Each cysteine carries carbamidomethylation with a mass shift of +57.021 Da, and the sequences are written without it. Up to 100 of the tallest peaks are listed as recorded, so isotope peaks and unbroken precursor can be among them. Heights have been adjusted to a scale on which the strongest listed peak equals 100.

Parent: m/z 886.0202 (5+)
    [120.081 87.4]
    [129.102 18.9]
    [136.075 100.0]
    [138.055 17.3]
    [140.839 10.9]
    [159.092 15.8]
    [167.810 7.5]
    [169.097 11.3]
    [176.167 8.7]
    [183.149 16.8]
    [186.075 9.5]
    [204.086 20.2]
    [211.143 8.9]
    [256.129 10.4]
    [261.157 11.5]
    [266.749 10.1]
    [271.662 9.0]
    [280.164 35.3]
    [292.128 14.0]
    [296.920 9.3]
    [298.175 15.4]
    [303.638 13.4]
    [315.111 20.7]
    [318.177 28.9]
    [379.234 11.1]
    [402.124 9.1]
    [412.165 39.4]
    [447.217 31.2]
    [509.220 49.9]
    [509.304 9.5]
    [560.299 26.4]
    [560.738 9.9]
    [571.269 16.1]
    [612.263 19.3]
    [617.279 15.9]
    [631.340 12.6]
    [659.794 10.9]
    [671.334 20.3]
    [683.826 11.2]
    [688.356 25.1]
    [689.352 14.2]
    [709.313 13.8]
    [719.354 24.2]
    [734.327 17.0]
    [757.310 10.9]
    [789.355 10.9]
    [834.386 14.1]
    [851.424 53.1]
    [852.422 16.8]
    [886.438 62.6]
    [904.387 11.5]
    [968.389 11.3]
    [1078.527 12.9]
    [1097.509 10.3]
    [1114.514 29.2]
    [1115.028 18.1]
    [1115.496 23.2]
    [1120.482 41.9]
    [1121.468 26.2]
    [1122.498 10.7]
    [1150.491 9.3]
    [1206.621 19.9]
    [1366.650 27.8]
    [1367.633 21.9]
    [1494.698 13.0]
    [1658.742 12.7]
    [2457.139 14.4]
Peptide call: CGPPPPIDNGDITSFPLSVYAPASSVEYQCQNLYQLEGNK
Conf.: highly likely
Other contenders: none
Modified residues: only the fixed ones | Molecular formula: C195H293N49O65S2 | Monoisotopic mass: 4425.0570 Da | Error: +1.7 ppm | Backbone bonds with an ion: 16 of 39 | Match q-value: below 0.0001 | Neutral mass: 4425.065 Da | Residues whose order the peaks leave open: C1-P3, P6-I7, N9-D11, I12-A21, P22-Y28, Q31-L33, N39-K40
Fragment assignments: 261.157 [y2], 318.177 [y3], 447.217 [y4], 560.299 [y5], 688.356 [y6], 851.424 [y7], 1206.621 [y10], 1366.650 [y11], 683.826 [y11++], 1494.698 [y12], 1114.514 [y19++], 315.111 [b3], 412.165 [b4], 509.220 [b5], 719.354 [b7], 834.386 [b8], 1120.482 [b11], 129.102 [y1-H2O], 671.334 [y6-NH3], 169.097 [internal-AP], 183.149 [internal-PI-CO], 211.143 [internal-PI], 256.129 [internal-PAS], 280.164 [internal-PLS-H2O], 292.128 [internal-YQ], 298.175 [internal-PLS], 402.124 [internal-DNGD], 571.269 [internal-PASSVE], 612.263 [internal-PIDNGD], 120.081 [F immonium], 136.075 [Y immonium], 852.422 [y7 isotope]

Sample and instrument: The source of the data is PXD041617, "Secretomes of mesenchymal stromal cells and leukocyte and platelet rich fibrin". Species sampled: Homo sapiens. Proteins were cut into peptides with trypsin. Spectra from LTQ Orbitrap Elite, fragmentation method HCD.